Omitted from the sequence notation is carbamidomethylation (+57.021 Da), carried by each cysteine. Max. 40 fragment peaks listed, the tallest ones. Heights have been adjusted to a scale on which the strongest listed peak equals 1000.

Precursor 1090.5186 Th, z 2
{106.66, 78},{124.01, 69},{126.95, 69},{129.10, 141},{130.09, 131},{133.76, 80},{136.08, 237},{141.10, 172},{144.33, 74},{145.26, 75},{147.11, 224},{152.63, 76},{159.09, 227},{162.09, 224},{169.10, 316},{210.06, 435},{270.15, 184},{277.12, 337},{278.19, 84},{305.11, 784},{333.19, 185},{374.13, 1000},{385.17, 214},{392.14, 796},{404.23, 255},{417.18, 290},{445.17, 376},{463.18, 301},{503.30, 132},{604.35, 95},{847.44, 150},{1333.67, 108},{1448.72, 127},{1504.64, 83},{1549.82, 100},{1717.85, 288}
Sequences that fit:
- (+26)-YDSAPATDGSGTALGWTVAWK, probability 90%
Modified residues: an acetaldehyde adduct on the N-terminus | Mass error: +0.2 ppm | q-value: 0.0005 | Source protein: Streptavidin (P22629) | Species: Streptomyces avidinii | Neutral mass: 2179.023 Da
Identified fragments:
374.13	b(3)-H2O
392.14	b(3)
305.11	b(2)
445.17	b(4)-H2O
277.12	a(2)
169.10	AP internal
463.18	b(4)
1717.85	y(17)
404.23	y(3)
136.08	imm. Y
159.09	imm. W
162.09	a(1)
147.11	y(1)
385.17	PATD internal
333.19	y(2)
270.15	PAT internal
141.10	AP-CO internal
847.44	y(7)
129.10	y(1)-H2O
503.30	y(4)
130.09	y(1)-NH3
1448.72	y(14)
604.35	y(5)

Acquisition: Origin (species): Cupriavidus necator H16. The sample: strain: Re2058/pCB113 (derived from H16); material: promoter pull-down eluate from crude protein extract; medium: mineral salts medium with canola oil and urea; treatment: promoter DNA pull-down. The digestion used trypsin. Acquired on Q Exactive HF. Note that fragments of known charge are reported as if singly charged.